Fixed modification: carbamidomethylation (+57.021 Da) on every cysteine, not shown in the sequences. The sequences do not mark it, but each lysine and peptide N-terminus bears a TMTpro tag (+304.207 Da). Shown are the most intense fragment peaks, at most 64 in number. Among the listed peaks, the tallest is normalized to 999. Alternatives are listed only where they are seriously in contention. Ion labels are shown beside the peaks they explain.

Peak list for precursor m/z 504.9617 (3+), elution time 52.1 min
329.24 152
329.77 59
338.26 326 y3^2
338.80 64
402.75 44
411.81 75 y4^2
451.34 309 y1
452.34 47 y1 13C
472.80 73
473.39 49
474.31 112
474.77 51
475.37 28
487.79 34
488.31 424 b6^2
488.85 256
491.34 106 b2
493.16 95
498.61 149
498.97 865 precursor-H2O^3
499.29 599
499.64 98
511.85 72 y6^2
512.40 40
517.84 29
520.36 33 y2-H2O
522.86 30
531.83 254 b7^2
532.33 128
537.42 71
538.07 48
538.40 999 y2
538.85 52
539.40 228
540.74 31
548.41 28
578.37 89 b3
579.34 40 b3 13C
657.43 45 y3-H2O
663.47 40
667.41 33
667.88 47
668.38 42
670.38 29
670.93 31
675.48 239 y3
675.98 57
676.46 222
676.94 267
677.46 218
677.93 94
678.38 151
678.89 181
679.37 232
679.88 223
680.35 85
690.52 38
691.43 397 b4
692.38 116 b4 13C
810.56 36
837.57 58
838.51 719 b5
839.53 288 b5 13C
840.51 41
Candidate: GESLFHSK 99%
Mods: only the fixed ones | Elemental formula: C56[13C]14H111N13[15N]4O19 | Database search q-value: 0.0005 | Precursor neutral mass: 1511.863 Da

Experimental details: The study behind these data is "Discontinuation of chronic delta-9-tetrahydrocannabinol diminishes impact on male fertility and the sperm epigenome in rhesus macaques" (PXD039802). Sample from Macaca mulatta. Recorded for this sample: run type: fraction series; material: seminal fluid; mixed conditions: pre-THC, moderate THC, heavy THC and post-discontinuation samples plus pooled reference. Digest: trypsin. Measurements were performed with Orbitrap Fusion as the instrument. Expect fragment mass errors of up to 0.5 m/z.